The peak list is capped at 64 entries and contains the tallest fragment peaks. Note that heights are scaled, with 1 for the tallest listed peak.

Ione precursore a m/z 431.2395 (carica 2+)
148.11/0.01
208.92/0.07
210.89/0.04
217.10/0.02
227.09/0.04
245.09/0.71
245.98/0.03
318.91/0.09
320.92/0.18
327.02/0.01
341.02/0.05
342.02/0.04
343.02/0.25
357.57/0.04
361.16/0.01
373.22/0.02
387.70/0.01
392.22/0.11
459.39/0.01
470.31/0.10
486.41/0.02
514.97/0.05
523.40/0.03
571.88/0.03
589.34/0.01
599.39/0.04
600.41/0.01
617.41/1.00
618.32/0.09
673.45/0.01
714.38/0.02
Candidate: VKELFPE
Confidence: weak, 45%
Other contenders: KLDLFPE (very weak, 30%)
Observed mass: 860.464 Da
Peak labels (top candidate): 148.11 -> y1; 227.09 -> y2-H2O; 245.09 -> y2; 392.22 -> y3; 470.31 -> b4; 599.39 -> b5-H2O; 617.41 -> b5; 618.32 -> b5 M+1

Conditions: The sample was obtained from Schizosaccharomyces pombe OY26. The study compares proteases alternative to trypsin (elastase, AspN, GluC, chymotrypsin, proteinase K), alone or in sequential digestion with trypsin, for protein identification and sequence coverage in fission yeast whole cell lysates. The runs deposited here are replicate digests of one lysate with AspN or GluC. The proteins were cleaved with Glu-C. The fragmentation method was CID, and the measurements were made on LTQ Orbitrap Elite. Expect fragment mass errors of up to 0.5 m/z.